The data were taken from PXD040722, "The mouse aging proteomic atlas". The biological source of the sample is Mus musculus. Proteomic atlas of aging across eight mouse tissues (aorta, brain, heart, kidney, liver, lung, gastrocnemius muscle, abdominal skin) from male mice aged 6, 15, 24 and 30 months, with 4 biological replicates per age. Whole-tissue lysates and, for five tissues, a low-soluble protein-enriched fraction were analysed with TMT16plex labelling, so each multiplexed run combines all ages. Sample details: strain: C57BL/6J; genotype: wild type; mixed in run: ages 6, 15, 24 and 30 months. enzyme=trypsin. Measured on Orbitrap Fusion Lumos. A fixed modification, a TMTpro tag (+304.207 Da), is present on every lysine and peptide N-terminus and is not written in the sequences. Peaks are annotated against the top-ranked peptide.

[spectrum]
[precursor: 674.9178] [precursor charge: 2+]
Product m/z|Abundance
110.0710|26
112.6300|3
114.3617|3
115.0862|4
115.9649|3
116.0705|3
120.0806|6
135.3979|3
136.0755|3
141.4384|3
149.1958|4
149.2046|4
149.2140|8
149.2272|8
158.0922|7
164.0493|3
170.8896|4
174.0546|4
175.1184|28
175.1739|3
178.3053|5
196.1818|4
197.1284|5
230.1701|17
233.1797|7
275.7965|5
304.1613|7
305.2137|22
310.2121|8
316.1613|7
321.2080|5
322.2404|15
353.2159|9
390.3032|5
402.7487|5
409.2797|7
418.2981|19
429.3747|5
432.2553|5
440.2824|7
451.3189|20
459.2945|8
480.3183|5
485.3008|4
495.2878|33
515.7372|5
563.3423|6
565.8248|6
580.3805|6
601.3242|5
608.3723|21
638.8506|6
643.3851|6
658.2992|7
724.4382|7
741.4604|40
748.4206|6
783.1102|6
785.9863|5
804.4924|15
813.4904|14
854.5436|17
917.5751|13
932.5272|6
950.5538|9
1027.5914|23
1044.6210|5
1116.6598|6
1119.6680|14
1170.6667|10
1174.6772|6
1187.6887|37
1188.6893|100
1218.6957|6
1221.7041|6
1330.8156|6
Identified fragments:
ion	m/z
y1	175.1184
y4	432.2553
y7	741.4604
y8	854.5436
b1	495.2878
b2	608.3723
b4	804.4924
b5	917.5751
y1-NH3	158.0922
y3-NH3	316.1613
y7-NH3	724.4382
a2	580.3805
LPV internal	310.2121
PVLV internal	409.2797
PVLVA internal	480.3183
intact tag	305.2137
Top candidate: W(kyn)LPVLVASR
Confidence in the match: 90%
Theoretical neutral mass: 1347.8199 Da
Explained intensity: 30%
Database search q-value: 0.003
Protein match: Equilibrative nucleoside transporter 1 (Slc29a1, Q9JIM1)
Protein positions: 360-368
Protein's organism: Mus musculus
Neutral mass: 1347.821 Da
Residues the ladder does not order: P3-V4, V6-S8